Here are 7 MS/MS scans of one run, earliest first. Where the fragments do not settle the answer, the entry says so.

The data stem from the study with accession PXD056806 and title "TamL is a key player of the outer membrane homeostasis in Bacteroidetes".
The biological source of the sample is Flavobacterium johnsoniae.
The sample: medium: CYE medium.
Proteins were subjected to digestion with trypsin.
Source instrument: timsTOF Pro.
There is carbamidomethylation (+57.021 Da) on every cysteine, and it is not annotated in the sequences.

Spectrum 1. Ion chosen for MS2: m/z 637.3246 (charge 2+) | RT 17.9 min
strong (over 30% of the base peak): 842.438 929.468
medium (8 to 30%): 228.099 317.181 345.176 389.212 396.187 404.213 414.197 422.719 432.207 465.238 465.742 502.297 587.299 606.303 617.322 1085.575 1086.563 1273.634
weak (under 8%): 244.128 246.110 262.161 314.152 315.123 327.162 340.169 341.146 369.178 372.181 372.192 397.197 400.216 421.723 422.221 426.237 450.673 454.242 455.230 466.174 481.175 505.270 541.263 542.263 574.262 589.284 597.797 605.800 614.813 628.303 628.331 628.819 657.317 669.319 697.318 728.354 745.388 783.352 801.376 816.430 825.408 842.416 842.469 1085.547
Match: TSGVSPQDIQNK
Probability correct: 99%
Close rivals: nothing close
Monoisotopic mass: 1272.6310 Da; Precursor error: +2.9 ppm; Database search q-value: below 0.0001; Neutral mass: 1272.635 Da
Peak assignments: {"b3-18": 228.10, "y2-17": 244.13, "b3": 246.11, "a4": 317.18, "b4-18": 327.16, "internal PQD": 341.15, "b4": 345.18, "y3-17": 372.19, "y3": 389.21, "a5": 404.21, "b5-18": 414.20, "y7^2": 421.72, "y7^2+i": 422.22, "b5": 432.21, "y8^2": 465.24, "y8^2+i": 465.74, "y4": 502.30, "y5": 617.32, "parent-17^2": 628.82, "b7": 657.32, "y6-17": 728.35, "y6": 745.39, "y7-17": 825.41, "y7": 842.44, "y8": 929.47, "y10": 1085.55, "parent": 1273.63}

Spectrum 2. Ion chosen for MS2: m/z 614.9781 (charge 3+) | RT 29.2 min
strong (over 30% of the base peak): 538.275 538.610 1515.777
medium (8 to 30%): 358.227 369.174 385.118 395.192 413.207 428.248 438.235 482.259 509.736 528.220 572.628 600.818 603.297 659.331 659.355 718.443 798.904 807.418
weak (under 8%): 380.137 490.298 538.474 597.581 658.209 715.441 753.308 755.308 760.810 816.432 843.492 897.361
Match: ETPSLDDAGNQPKETIK
Probability correct: 90%
Close rivals: nothing close
Monoisotopic mass: 1841.9007 Da; Precursor error: +6.4 ppm; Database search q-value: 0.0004; Neutral mass: 1841.912 Da
Peak assignments: {"y6^2": 358.23, "y4": 490.30, "y11^2": 600.82, "y6": 715.44, "y7": 843.49, "y14": 1515.78}

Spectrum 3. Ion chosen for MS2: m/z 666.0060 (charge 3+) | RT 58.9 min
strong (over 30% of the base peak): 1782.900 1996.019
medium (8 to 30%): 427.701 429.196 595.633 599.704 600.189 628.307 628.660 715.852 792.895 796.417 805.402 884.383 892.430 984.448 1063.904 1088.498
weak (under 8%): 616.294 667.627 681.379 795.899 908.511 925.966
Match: NVPVRDYEDLKDYIEK
Probability correct: 90%
Close rivals: nothing close
Monoisotopic mass: 1994.9949 Da; Precursor error: +0.6 ppm; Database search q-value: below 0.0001; Species: Flavobacterium johnsoniae; Neutral mass: 1994.996 Da
Peak assignments: {"b6": 681.38, "y11^2": 715.85, "y7": 908.51, "b9": 1088.50, "y14": 1782.90, "parent": 1996.02}

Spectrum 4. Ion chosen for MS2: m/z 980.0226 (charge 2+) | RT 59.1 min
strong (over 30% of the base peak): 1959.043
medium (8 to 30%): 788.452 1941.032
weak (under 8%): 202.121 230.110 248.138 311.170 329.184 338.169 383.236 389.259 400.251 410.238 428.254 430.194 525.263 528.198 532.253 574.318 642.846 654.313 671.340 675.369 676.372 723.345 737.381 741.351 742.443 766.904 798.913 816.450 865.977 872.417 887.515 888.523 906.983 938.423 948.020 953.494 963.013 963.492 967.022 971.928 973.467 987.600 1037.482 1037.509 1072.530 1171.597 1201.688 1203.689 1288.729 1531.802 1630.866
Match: QTVVNESNTVVLTDAQLK
Probability correct: 99%
Close rivals: nothing close
Monoisotopic mass: 1958.0320 Da; Precursor error: -0.7 ppm; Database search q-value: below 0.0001; Species: Flavobacterium johnsoniae; Neutral mass: 1958.031 Da
Peak assignments: {"a2": 202.12, "b2": 230.11, "b3-18": 311.17, "b3": 329.18, "b4-18": 410.24, "b4": 428.25, "internal VNES": 430.19, "b5-17": 525.26, "y5": 574.32, "b6-17": 654.31, "b6": 671.34, "y6": 675.37, "b7-17": 741.35, "y7": 788.45, "b8": 872.42, "y8": 887.52, "y17-18^2": 906.98, "b9": 973.47, "b10": 1072.53, "b11": 1171.60, "y11": 1201.69, "y12": 1288.73, "y14": 1531.80, "y15": 1630.87, "parent": 1959.04}

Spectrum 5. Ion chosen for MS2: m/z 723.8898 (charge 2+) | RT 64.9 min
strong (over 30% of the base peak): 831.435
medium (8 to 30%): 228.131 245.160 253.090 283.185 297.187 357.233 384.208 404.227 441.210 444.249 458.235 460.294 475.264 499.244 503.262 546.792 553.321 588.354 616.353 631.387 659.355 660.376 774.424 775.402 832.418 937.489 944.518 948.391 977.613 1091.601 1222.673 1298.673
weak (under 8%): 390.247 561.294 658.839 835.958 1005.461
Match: LNQFLGNVSADIR
Probability correct: 99%
Close rivals: nothing close
Monoisotopic mass: 1445.7627 Da; Precursor error: +1.6 ppm; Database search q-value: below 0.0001; Species: Flavobacterium johnsoniae; Neutral mass: 1445.765 Da
Peak assignments: {"b2": 228.13, "b4": 503.26, "y5": 561.29, "a5": 588.35, "b5": 616.35, "y12-17^2": 658.84, "y6": 660.38, "y7": 774.42, "y8": 831.44, "y9": 944.52, "y10": 1091.60}

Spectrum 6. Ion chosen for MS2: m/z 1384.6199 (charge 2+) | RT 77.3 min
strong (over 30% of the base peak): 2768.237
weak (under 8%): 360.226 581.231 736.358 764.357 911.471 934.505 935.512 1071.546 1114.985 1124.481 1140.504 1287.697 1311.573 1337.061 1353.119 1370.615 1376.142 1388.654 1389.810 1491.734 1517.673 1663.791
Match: SLTFGEEGPTTMM[+15.9949]FCEGGGEQVFLK
Probability correct: 55%
Close rivals: nothing close
Neutral mass: 2767.225 Da
Peak assignments: {"b7": 764.36, "y9": 934.51, "y12": 1370.62, "y13": 1517.67, "parent": 2768.24}

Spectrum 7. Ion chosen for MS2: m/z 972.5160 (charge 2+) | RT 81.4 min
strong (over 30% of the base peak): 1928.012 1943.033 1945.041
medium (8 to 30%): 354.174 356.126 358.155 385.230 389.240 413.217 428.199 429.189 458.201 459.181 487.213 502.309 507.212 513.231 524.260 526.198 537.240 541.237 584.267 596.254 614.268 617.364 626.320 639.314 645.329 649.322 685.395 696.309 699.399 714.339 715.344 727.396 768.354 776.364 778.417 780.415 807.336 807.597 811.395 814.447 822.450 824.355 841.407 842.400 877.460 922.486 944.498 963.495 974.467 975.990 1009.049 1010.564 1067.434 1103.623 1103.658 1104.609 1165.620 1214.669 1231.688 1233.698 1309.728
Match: WNQNAVQPLLDYLELK
Probability correct: 90%
Close rivals: nothing close
Monoisotopic mass: 1943.0153 Da; Precursor error: +1.1 ppm; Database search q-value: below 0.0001; Species: Flavobacterium johnsoniae; Neutral mass: 1943.017 Da
Peak assignments: {"y3": 389.24, "internal QNAV": 413.22, "b3": 429.19, "b4-17": 526.20, "b5-18": 596.25, "b5": 614.27, "b6-17": 696.31, "y6": 780.42, "y14^2": 822.45, "b7-17": 824.36, "b7": 841.41, "parent-18^2": 963.50, "y9": 1103.62, "y10-17": 1214.67, "y10": 1231.69}